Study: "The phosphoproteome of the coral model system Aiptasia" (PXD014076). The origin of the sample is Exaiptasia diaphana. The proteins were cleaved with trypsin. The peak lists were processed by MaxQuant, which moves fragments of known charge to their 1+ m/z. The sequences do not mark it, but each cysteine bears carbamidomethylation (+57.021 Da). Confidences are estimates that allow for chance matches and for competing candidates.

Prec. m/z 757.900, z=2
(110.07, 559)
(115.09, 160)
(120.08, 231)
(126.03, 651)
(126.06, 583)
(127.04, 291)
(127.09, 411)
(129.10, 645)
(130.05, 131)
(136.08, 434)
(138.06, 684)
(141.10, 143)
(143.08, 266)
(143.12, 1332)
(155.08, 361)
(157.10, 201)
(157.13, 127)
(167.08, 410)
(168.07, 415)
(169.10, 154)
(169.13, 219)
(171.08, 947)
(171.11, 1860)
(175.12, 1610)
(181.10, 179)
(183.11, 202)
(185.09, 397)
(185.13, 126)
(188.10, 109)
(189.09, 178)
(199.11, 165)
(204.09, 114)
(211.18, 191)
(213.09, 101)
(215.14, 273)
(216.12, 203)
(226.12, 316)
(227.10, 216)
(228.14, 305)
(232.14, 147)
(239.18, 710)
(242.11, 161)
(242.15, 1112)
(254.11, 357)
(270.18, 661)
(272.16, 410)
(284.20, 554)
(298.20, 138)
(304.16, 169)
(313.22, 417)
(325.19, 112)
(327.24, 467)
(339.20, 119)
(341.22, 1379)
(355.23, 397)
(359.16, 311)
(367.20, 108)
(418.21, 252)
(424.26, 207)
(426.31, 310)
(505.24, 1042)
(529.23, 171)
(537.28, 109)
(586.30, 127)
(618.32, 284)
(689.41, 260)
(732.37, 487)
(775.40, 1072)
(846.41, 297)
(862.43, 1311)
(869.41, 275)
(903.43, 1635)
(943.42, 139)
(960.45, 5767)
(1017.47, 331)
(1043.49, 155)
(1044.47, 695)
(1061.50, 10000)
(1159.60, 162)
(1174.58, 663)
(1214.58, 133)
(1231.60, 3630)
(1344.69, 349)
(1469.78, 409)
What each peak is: 175.12 -> y1 | 304.16 -> y2 | 418.21 -> y3 | 505.24 -> y4 | 618.32 -> y5 | 732.37 -> y6 | 846.41 -> y7 | 903.43 -> y8 | 960.45 -> y9 | 1061.50 -> y10 | 1174.58 -> y11 | 1231.60 -> y12 | 1344.69 -> y13 | 171.11 -> b2 | 284.20 -> b3 | 341.22 -> b4 | 943.42 -> y9-NH3 | 1043.49 -> y10-H2O | 1044.47 -> y10-NH3 | 1214.58 -> y12-NH3 | 143.12 -> a2 | 313.22 -> a4 | 157.13 -> internal AL-CO | 185.13 -> internal AL | 215.14 -> internal IT | 228.14 -> internal NL | 242.15 -> internal ALG | 272.16 -> internal GIT | 355.23 -> internal ALGI
Top hit: VALGITGGNNLSNER (confidence 99%)
PTMs: none | Chemical formula: C62H107N21O23 | From protein: SGNH hydrolase-type esterase domain-containing protein (A0A913WXE0) | Location: 137-151 | Protein's organism: Exaiptasia diaphana